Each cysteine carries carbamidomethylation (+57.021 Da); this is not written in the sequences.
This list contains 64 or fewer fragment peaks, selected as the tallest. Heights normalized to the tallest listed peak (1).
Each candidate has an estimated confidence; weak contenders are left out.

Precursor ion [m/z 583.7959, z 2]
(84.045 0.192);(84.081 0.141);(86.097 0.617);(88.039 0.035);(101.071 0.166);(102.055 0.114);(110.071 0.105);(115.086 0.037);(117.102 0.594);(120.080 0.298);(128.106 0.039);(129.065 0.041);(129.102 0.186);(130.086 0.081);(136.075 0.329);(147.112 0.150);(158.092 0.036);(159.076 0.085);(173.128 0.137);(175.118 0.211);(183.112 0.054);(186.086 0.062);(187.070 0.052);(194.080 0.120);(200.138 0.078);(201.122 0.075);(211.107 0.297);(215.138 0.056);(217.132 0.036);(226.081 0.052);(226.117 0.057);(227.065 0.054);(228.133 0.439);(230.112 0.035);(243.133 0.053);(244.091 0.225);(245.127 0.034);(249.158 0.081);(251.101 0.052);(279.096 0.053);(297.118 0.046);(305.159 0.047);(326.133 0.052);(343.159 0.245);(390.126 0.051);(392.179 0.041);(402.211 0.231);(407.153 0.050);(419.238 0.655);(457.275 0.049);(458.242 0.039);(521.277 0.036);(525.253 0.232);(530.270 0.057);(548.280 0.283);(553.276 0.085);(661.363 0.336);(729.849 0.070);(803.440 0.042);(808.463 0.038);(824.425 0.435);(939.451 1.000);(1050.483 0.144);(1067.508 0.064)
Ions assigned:
immonium E-H2O	84.045
immonium L/I	86.097
immonium D	88.039
immonium Q	101.071
immonium E	102.055
immonium F	120.080
immonium Y	136.075
y1-NH3	158.092
y1	175.118
a2	200.138
b2-NH3	211.107
int. LE-CO	215.138
int. PF-CO	217.132
b2	228.133
int. LE	243.133
int. QD	244.091
int. PF	245.127
int. DY-CO	251.101
int. DY	279.096
y2-NH3	305.159
b3-NH3	326.133
b3	343.159
int. DYL	392.179
y3-NH3	402.211
int. QDY	407.153
y3	419.238
y8-H2O++	525.253
y4-H2O	530.270
y4	548.280
y5	661.363
y6	824.425
y7	939.451
y8-NH3	1050.483
y8	1067.508
Possible identities:
1) VQDYLEPFR 99%
Modifications: none
Elemental formula: C54H79N13O16
Theoretical neutral mass: 1165.5768 Da
Intensity explained: 73%
Backbone bonds with an ion: 7 of 8
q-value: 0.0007
Protein: Phosphotransferase (LOC115594786, A0A671VAU4)
Protein positions: 36-44
Taxon: Sparus aurata
Neutral mass: 1165.577 Da
Termini: one end was not made by the enzyme
Order not fixed by the main ion series: P7-F8

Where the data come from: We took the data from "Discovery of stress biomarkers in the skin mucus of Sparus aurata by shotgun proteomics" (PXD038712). The sample was prepared from Sparus aurata. Recorded for this sample: material: skin mucus; treatment: hypoxia. The digestion used trypsin. Which instrument? Q Exactive.